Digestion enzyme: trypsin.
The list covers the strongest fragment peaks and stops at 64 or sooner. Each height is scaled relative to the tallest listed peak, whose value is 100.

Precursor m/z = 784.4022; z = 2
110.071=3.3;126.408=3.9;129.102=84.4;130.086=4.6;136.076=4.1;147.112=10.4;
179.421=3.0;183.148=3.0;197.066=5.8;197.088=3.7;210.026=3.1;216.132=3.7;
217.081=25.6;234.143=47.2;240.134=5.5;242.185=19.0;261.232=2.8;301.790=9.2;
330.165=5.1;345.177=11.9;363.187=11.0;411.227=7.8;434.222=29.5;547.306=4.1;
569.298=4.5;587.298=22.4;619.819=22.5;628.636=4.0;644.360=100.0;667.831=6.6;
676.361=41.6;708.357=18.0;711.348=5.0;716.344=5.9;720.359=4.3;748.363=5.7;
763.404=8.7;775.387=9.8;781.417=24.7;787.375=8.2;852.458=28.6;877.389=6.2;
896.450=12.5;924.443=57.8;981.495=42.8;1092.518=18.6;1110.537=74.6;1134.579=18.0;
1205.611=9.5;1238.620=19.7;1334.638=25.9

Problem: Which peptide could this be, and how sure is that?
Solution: TDLKEEAHPIAESK (99%)

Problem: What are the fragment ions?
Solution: y6 = 644.360 | y1-H2O = 129.102 | y10 = 1110.537 | b8 = 924.443 | y2 = 234.143 | y9 = 981.495 | y12++ = 676.361 | y4 = 434.222 | y8 = 852.458 | b2 = 217.081 | y7 = 781.417 | y11++ = 619.819 | b5 = 587.298 | int. LK = 242.185 | y10-H2O = 1092.518 | b10 = 1134.579 | y3-H2O = 345.177 | y3 = 363.187 | y1 = 147.112 | precursor-H2O++ = 775.387 | b11 = 1205.611 | y7-H2O = 763.404 | b7 = 787.375 | b12++ = 667.831 | b6 = 716.344 | b3 = 330.165 | b13++ = 711.348 | y1-NH3 = 130.086 | y5 = 547.306 | y2-H2O = 216.132 | Imm-H = 110.071

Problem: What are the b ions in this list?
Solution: b2, b3, b5, b6, b7, b8, b10, b11, b12 and b13.

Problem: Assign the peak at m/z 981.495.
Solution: For m/z 981.495, the assignment is y9: the last 9 residues (EAHPIAESK), charge 1+.

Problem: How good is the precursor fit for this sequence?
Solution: The m/z should be 784.4018 in theory, so the error is +0.6 ppm.

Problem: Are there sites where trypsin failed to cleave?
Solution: Cleavage was missed after K4, for a total of 1.